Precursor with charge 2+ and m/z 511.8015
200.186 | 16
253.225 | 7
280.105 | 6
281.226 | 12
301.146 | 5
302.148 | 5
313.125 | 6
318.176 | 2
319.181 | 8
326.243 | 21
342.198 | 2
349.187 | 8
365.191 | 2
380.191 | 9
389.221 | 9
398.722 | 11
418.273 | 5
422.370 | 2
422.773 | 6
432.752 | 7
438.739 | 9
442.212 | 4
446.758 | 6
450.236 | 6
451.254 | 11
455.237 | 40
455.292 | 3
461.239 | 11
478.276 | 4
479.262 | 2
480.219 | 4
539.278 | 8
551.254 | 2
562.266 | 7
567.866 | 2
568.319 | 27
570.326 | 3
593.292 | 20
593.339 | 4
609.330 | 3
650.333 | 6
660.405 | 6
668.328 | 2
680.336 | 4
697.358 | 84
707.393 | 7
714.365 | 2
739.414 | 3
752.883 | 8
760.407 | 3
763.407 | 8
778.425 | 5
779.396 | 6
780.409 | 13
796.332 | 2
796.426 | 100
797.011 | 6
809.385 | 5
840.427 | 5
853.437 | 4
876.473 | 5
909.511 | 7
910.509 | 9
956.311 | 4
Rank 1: LLVELHNGK
Match probability: 0.99
Chemical formula: C46H79N13O13
Intensity explained: 53%
Cleavages seen: 6 of 8
Taxon: Akkermansia muciniphila
Observed mass: 1021.588 Da
Stretches of unproven order: N7-K9
Annotated peaks:
mz,ion
318.176,y3
455.237,y4
568.319,y5
697.358,y6
349.187,y6^2
796.426,y7
398.722,y7^2
909.511,y8
326.243,b3
455.292,b4
301.146,y3-NH3
680.336,y6-NH3
778.425,y7-H2O
779.396,y7-NH3
365.191,LHN internal
380.191,ELH internal
479.262,VELH internal

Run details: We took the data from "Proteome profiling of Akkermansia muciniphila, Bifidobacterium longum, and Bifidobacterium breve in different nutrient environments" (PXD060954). The sample derives from Akkermansia muciniphila ATCC BAA-835. Digestion enzyme: trypsin. Which instrument? timsTOF Pro.